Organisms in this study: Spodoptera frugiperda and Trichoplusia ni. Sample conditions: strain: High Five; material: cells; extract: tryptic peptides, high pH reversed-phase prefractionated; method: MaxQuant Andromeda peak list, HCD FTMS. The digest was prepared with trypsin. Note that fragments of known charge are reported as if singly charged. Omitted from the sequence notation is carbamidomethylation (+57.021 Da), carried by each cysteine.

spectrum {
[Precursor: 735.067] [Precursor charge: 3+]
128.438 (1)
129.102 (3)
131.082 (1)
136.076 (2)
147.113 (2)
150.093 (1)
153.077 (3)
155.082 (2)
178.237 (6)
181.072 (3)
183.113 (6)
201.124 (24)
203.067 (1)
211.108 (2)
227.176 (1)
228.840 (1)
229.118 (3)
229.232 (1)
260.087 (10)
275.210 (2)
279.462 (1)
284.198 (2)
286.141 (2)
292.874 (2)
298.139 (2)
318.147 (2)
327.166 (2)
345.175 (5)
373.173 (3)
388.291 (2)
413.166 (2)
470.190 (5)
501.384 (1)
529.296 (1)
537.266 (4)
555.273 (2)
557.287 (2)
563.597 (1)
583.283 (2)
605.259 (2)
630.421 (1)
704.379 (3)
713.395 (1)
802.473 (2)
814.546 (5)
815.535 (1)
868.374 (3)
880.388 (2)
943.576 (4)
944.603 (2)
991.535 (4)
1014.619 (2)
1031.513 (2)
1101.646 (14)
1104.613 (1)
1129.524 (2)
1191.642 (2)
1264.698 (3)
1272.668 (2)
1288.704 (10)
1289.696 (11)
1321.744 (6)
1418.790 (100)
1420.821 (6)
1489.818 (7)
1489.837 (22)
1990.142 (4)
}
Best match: EVSDGIIAPGYSAEALEILKK
Match probability: 99%
Theoretical neutral mass: 2202.1784 Da | Intensity explained: 64% | Source protein: Bifunctional purine biosynthesis protein ATIC (LOC113500912, A0A7E5WBW0) | Neutral mass: 2202.179 Da
Annotated peaks:
y1-H2O 129.10
Imm-Y 136.08
y1 147.11
internal-PG 155.08
a2 201.12
internal-SD 203.07
b2-H2O 211.11
internal-II 227.18
b2 229.12
internal-SDG 260.09
y2 275.21
internal-GII 284.20
internal-DGI 286.14
b3-H2O 298.14
internal-PGY 318.15
internal-SDGI 373.17
y3 388.29
b4-H2O 413.17
b5-H2O 470.19
y4 501.38
b6-H2O 583.28
internal-PGYSAE 605.26
y5 630.42
y7 814.55
y8 943.58
y9 1014.62
y10 1101.65
y11 1264.70
y12 1321.74
y13 1418.79
y14 1489.82